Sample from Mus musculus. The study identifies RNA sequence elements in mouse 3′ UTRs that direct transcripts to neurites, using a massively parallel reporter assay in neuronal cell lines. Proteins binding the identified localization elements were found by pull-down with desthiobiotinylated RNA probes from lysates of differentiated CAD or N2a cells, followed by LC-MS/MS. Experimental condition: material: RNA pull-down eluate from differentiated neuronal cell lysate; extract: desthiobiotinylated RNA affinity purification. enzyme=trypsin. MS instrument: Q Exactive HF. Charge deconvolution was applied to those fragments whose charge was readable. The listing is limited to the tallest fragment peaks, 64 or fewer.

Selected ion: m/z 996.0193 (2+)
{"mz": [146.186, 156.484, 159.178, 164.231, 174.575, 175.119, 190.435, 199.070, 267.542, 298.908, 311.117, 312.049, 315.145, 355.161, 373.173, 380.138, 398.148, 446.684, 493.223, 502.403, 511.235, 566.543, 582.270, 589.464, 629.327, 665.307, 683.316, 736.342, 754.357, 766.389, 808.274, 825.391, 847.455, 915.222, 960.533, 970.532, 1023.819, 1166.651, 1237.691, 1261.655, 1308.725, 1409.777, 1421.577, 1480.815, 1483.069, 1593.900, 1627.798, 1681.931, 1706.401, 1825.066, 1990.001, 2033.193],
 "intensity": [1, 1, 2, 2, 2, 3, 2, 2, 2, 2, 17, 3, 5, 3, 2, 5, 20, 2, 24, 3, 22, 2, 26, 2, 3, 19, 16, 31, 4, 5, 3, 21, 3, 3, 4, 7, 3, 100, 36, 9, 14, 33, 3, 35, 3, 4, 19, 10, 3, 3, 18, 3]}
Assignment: [Acetyl]-MHSLATAAPVPTALAQVDR - 99%
Elemental formula: C86H143N25O27S
Precursor mass error: -3.3 ppm
Bonds covered: 9 of 18
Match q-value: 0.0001
Organism: Mus musculus
Order not fixed by the main ion series: M1-H2, P9-V10, P11-D18
Peak labels: 1166.651 is y11, 1237.691 is y12, 1480.815 is y15, 1409.777 is y14, 736.342 is b7-H2O, 582.270 is b5, 493.223 is b4-H2O, 511.235 is b4, 825.391 is b8, 398.148 is b3, 665.307 is b6-H2O, 311.117 is b2, 683.316 is b6, 1308.725 is y13, 970.532 is y9, 380.138 is b3-H2O, 754.357 is b7, 1593.900 is y16, 175.119 is y1